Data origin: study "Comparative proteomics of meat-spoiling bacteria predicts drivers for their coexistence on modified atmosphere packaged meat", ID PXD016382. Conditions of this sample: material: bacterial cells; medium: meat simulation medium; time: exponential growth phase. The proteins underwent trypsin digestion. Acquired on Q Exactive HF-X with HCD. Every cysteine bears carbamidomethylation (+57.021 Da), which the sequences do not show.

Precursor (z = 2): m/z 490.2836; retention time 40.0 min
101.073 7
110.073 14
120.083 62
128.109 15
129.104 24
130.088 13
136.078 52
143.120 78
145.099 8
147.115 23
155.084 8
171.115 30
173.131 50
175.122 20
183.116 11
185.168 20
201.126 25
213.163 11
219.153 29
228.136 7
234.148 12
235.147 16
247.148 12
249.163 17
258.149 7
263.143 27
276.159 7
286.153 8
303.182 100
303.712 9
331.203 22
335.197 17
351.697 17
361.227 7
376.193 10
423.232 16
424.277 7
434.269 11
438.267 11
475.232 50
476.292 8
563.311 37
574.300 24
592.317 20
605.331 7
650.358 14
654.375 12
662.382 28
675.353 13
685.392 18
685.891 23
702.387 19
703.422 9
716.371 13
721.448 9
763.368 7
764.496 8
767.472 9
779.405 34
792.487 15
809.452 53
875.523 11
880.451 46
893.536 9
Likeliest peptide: AVFVEVTSK
Reliability: 0.99
PTMs: none | Monoisotopic mass: 978.5386 Da | Explained intensity: 30% | Precursor neutral mass: 978.553 Da | Residues whose order the peaks leave open: A1-V2
Ions assigned: 120.083 [immonium F], 129.104 [y1-H2O], 130.088 [y1-NH3], 143.120 [a2], 147.115 [y1], 171.115 [b2], 234.148 [y2], 335.197 [y3], 376.193 [internal FVE], 434.269 [y4], 563.311 [y5], 662.382 [y6], 809.452 [y7]
Likely interfering peptide: VTENLFEK, charge 2, m/z 490.26; its peaks: 201.126 [b2], 276.159 [y2], 423.232 [y3], 650.358 [y5], 779.405 [y6], 880.451 [y7]